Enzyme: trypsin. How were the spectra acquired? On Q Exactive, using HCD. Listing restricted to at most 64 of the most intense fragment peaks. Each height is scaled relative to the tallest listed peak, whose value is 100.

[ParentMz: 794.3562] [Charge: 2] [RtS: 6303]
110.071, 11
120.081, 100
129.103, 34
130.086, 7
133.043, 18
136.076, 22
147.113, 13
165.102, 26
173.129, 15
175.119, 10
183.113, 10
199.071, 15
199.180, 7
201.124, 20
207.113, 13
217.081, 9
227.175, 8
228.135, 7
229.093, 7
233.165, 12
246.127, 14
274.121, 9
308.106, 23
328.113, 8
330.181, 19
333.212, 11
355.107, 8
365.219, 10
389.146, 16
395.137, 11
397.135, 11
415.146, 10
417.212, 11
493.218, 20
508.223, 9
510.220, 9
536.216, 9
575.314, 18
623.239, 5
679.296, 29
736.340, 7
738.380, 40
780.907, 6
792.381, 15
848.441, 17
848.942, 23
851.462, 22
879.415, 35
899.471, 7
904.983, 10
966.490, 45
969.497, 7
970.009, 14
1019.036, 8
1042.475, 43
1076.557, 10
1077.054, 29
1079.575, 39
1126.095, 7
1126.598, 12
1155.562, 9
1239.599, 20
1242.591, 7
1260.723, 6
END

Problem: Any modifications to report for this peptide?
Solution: Yep: carbamidomethylation on C10.

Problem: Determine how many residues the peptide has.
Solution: A total of 13 residues.

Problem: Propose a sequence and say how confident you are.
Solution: ESESLYSLWC(cam)TGR
Confidence: 0.99

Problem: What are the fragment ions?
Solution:
175.119 y1+
493.218 y4+
679.296 y5+
792.381 y6+
879.415 y7+
1042.475 y8+
1155.562 y9+
1242.591 y10+
217.081 b2+
199.071 b2-H2O+
328.113 b3-H2O+
415.146 b4-H2O+
133.043 imm C(cam)
136.076 imm Y